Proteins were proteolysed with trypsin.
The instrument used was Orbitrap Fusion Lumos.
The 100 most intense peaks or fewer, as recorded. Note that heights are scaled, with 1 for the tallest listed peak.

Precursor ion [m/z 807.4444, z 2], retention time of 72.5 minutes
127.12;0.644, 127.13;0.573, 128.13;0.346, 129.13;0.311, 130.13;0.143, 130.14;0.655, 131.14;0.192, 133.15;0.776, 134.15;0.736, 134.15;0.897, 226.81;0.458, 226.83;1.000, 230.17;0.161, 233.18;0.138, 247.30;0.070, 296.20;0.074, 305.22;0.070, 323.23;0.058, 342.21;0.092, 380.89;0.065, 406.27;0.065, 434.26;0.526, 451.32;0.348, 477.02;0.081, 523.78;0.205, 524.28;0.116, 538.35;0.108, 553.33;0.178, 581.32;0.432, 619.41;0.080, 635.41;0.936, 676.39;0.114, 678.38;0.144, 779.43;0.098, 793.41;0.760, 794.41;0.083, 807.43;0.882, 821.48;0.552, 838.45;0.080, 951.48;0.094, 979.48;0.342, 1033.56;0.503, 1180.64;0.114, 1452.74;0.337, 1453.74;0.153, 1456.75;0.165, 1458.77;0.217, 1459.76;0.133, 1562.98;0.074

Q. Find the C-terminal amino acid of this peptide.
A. K (lysine).

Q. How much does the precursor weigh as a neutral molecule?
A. Using (m/z − 1.00728) × 2, the mass is 1612.874 Da.

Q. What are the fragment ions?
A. 635.41 y3, 134.15 reporter ion, 133.15 reporter ion, 793.41 b4, 134.15 reporter ion, 130.14 reporter ion, 127.12 reporter ion, 127.13 reporter ion, 821.48 y4, 434.26 b1, 1033.56 y6, 581.32 b2, 451.32 y1, 128.13 reporter ion, 979.48 b5, 129.13 reporter ion, 131.14 reporter ion, 553.33 a2, 678.38 b3, 130.13 reporter ion, 1180.64 y7, 538.35 y2, 794.41 b4 isotope, 305.22 whole tag, 406.27 a1

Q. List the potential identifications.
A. (tmtpro)-EFPDWPSK(tmtpro) (confidence 99%)

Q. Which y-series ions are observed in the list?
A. y1, y2, y3, y4, y6 and y7.

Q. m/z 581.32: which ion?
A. m/z 581.32 is b2: the first 2 residues (EF), charge 1+.

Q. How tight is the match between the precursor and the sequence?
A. The error is -0.2 ppm relative to the theoretical m/z of 807.4446.

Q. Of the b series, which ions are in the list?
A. b1, b2, b3, b4 and b5.